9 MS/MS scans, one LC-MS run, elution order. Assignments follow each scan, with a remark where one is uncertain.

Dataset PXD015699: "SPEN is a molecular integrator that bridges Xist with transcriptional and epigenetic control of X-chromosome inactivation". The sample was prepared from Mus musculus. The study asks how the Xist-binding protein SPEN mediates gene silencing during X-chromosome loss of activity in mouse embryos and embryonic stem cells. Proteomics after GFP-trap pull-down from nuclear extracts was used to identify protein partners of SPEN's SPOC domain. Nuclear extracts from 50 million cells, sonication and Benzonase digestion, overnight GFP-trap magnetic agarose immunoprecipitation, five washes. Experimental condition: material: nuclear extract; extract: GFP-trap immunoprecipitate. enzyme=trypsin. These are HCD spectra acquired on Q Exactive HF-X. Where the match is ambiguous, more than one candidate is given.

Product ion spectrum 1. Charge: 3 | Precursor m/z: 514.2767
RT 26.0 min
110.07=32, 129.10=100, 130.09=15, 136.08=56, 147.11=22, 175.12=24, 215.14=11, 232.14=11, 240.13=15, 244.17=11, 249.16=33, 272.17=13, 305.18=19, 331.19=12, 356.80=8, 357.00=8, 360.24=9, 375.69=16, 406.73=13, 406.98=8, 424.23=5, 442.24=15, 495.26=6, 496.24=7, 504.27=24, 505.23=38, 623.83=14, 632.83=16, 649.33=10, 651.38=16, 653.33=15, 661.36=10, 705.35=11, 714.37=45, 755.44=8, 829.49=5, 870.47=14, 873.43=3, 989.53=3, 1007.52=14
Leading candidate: IYEKHDSLLHGTK
P(correct): 99%
Could also be: n/a
Precursor mass error: +2.4 ppm; Protein match: DNA replication licensing factor MCM3 (Mcm3, P25206); Order taken from the database: E3-K4, S7-L9, G11-T12
Fragment assignments:
- y1, 147.11
- y3, 305.18
- y4, 442.24
- y7, 755.44
- y8, 870.47
- y9, 1007.52
- y9++, 504.27
- y11++, 632.83
- y12++, 714.37
- y1-H2O, 129.10
- y1-NH3, 130.09
- y4-H2O, 424.23
- y6-NH3, 651.38
- y9-H2O++, 495.26
- y11-H2O++, 623.83
- y12-H2O++, 705.35
- a2, 249.16
- imm(H), 110.07
- imm(Y), 136.08

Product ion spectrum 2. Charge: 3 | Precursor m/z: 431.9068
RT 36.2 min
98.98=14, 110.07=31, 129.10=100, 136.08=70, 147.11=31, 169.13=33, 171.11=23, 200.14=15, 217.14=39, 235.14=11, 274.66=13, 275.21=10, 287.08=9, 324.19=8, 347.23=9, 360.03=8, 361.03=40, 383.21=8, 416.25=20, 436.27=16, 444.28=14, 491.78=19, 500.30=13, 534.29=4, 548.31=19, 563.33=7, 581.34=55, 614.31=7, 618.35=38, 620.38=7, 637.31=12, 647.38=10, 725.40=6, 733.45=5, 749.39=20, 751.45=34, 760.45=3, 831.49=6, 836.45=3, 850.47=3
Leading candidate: EAYVALVHHVR
P(correct): 90%
Could also be: n/a
Precursor mass error: -0.3 ppm; Protein match: Mitochondrial tRNA methylthiotransferase CDK5RAP1 (Cdk5rap1, Q8BTW8); Order taken from the database: E1-V4, A5-L6, H8-R11
Fragment assignments:
- y4, 548.31
- y4++, 274.66
- y5, 647.38
- y5++, 324.19
- y7, 831.49
- y7++, 416.25
- imm(H), 110.07
- imm(Y), 136.08

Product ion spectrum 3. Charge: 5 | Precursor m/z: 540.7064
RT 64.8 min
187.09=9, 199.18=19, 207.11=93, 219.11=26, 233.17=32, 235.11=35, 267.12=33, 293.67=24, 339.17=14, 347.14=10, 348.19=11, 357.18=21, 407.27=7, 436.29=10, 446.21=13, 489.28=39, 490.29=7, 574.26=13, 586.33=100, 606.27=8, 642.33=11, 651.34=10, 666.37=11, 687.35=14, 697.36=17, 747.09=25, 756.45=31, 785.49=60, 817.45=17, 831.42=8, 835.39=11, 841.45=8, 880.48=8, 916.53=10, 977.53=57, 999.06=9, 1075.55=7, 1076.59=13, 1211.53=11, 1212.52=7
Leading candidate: ISFILEKENNPPLKVPTKEDLFK
P(correct): 90%
Could also be: n/a
Precursor mass error: +0.4 ppm; Protein match: Sororin (Cdca5, Q9CPY3); Order taken from the database: I1-F3, L5-E6, K7-N10, P11-K14, T17-K18, E19-D20, L21-K23
Fragment assignments:
- y3, 407.27
- y5, 651.34
- y7, 880.48
- y8, 977.53
- y8++, 489.28
- y9, 1076.59
- y13++, 756.45
- y17++, 999.06
- y17+++, 666.37
- y19+++, 747.09
- b3, 348.19
- internal PPLK, 436.29

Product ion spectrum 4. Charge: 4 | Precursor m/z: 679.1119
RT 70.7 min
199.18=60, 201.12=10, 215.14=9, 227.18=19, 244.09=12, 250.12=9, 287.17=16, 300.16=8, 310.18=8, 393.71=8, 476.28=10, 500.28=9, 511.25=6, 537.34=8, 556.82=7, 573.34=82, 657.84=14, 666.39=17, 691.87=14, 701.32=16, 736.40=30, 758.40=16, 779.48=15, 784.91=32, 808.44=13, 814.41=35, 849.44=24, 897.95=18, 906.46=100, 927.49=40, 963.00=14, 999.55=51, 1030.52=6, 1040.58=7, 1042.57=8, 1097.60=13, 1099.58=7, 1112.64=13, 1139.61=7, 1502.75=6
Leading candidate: VKEVEELSKGSLESVYSLYPTLSR
P(correct): 90%
Could also be: n/a
Precursor mass error: -1.4 ppm; Protein match: Serine-protein kinase ATM (Atm, Q62388); Order taken from the database: V1-K9, G10-S14, V15-L18, T21-R24
Fragment assignments:
- y4, 476.28
- y5, 573.34
- y5++, 287.17
- y6, 736.40
- b9, 1042.57
- b14++, 758.40

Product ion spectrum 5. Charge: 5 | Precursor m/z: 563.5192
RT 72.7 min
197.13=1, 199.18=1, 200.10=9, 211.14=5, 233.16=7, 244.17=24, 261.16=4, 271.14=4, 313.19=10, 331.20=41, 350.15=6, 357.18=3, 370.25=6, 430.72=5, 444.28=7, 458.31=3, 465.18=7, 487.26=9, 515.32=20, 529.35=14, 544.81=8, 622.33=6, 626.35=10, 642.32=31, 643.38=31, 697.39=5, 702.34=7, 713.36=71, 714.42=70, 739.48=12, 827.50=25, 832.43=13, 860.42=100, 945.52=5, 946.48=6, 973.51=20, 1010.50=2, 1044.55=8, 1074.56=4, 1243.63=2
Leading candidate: SSRLEELMKPLKVVDPDHPLAALVR
P(correct): 90%
Could also be: n/a
Precursor mass error: -1.3 ppm; Protein match: Splicing factor, suppressor of white-apricot homolog (Sfswap, Q3USH5); Order taken from the database: S1-E6, L7-M8, P10-D15, D17-H18, P19-L20, A22-R25
Fragment assignments:
- y4, 458.31
- y5, 529.35
- y7, 739.48
- y7++, 370.25
- y9+++, 331.20
- y10++, 544.81
- b6, 702.34
- b8, 946.48
- b9, 1074.56
Probably co-isolated: RQELDAFLAQALSPK (3+), giving y2 244.17, y4 444.28, y5 515.32, b5 642.32, y6 643.38, b6 713.36, y7 714.42, y8 827.50, b7 860.42, b8 973.51, b9 1044.55

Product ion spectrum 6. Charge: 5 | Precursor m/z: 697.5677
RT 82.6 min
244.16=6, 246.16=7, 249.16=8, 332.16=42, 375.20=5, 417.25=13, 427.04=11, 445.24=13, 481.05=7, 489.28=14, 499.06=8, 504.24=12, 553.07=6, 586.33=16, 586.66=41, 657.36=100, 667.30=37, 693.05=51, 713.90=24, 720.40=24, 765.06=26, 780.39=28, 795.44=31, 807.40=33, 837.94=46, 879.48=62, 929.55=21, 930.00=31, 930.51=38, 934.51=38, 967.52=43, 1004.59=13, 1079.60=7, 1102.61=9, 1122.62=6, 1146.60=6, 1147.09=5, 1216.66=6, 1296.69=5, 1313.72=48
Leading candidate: HSLSSLATAVKEMEEIPAYLPNGTVLKDSVQR
P(correct): 90%
Could also be: n/a
Precursor mass error: -1.7 ppm; Protein match: Lysine-specific demethylase 5B (Kdm5b, Q80Y84); Order taken from the database: H1-V10, K11-E15, P17-A18, G23-D28, S29-R32
Fragment assignments:
- y4, 489.28
- y10, 1102.61
- y11, 1216.66
- y12, 1313.72
- y12++, 657.36
- y13++, 713.90
- y14++, 795.44
- y16++, 879.48
- y16+++, 586.66
- b10, 967.52
- b15++, 807.40
- y12-NH3, 1296.69
- internal PAY, 332.16
- internal IPAY, 445.24

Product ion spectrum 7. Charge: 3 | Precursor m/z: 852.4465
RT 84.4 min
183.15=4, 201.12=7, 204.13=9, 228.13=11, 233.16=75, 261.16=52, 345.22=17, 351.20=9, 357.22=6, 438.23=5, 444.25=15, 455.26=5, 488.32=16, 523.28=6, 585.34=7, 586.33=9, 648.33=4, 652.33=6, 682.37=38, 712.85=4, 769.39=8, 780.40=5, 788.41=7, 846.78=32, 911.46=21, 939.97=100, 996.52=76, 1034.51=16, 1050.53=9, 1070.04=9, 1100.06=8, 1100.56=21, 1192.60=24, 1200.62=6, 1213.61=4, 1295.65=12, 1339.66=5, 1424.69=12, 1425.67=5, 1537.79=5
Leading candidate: ISRVEFTFPDFVTEGARDLISR
P(correct): 90%
Could also be: n/a
Precursor mass error: -0.1 ppm; Protein match: Aurora kinase A (Aurka, P97477); Order taken from the database: I1-S2, F6-F8, P9-D10, V12-E14, G15-D18, L19-R22
Fragment assignments:
- y4, 488.32
- y8++, 444.25
- y12++, 682.37
- y14++, 788.41
- y18++, 1050.53
- y19++, 1100.06
- b2, 201.12
- b3, 357.22
- b5, 585.34
- b10, 1192.60
- b11, 1339.66
- b18++, 1034.51
- y10-NH3, 1100.56
- parent-NH3+++, 846.78

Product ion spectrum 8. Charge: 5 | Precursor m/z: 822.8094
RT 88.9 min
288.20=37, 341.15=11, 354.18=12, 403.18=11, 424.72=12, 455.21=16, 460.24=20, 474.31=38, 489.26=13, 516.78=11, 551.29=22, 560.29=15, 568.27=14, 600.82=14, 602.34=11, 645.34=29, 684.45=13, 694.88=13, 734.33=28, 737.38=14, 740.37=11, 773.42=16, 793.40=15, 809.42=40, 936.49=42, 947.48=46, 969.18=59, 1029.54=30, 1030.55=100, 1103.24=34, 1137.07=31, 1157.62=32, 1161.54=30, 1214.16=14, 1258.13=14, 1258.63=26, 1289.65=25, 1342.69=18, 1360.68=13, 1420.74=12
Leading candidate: KVFVPIEDYFNNEELDSEDSKLRFETYSLLWQR
P(correct): 60%
Could also be: n/a
Fragment assignments:
- y3, 489.26
- y4, 602.34
- y10, 1342.69
- y18++, 1137.07
- y20++, 1258.13
- b4, 474.31
- b6, 684.45
- y20++ isotope, 1258.63

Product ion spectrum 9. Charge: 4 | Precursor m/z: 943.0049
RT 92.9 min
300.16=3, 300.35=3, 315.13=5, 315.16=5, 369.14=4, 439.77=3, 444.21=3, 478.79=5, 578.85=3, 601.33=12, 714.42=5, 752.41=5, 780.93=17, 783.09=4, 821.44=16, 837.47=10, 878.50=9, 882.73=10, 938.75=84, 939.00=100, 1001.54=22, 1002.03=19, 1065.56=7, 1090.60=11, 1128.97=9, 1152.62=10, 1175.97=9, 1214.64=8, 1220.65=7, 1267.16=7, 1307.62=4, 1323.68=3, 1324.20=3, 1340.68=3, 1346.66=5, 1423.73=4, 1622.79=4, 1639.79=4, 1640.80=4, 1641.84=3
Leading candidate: QDAADAALRVLIGESEKAEQLGFAEVTPVTGASLRR
P(correct): 90%
Could also be: n/a
Precursor mass error: +2.6 ppm; Protein match: Double-stranded RNA-specific adenosine deaminase (Adar, Q99MU3); Order taken from the database: Q1-D2, A4-E14, S15-K17, A18-E19, F23-E25, V26-T27, P28-R36
Fragment assignments:
- y9++, 478.79
- y11++, 578.85
- y14++, 752.41
- y15++, 780.93
- y16++, 837.47
- y17+++, 601.33
- y19++, 1001.54
- y34+++, 1175.97
- b3, 315.13
- b14, 1423.73
- b4-NH3, 369.14
- b12-NH3, 1220.65
- b16-NH3, 1622.79
- parent-NH3++++, 938.75
- internal IGE, 300.16
- parent-NH3++++ isotope, 939.00